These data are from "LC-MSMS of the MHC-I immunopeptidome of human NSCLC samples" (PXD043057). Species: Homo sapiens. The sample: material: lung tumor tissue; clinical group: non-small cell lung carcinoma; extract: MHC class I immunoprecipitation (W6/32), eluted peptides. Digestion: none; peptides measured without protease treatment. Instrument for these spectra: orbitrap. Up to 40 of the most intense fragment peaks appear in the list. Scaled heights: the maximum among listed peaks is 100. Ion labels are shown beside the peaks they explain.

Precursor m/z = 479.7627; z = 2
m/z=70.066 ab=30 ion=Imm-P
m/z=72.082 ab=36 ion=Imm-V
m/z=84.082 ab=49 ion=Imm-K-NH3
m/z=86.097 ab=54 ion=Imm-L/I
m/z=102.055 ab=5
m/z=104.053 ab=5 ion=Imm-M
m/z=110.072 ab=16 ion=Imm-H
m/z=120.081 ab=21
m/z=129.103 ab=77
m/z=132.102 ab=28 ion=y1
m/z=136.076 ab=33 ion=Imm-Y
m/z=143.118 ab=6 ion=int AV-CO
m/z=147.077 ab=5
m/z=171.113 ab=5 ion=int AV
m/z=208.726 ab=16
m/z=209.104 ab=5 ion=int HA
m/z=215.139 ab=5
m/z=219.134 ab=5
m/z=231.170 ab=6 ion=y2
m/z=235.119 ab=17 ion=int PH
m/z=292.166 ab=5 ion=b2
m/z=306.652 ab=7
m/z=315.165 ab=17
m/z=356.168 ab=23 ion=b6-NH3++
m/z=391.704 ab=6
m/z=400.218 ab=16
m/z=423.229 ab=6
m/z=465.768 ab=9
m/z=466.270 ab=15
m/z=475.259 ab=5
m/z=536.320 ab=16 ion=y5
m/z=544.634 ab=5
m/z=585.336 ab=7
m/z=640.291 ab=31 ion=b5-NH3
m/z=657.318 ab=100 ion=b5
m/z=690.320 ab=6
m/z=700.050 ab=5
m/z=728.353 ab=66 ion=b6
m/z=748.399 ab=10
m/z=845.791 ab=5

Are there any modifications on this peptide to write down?
Modifications to report: none.

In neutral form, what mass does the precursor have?
Neutral mass = 2 × (m/z − 1.00728) = 957.511 Da.

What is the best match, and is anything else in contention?
KYMPHAVL
Estimated confidence: 0.99

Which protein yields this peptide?
Pre-mRNA-processing-splicing factor 8 (PRPF8, Q6P2Q9), residues 93 to 100.

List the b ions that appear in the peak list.
b2, b5 and b6.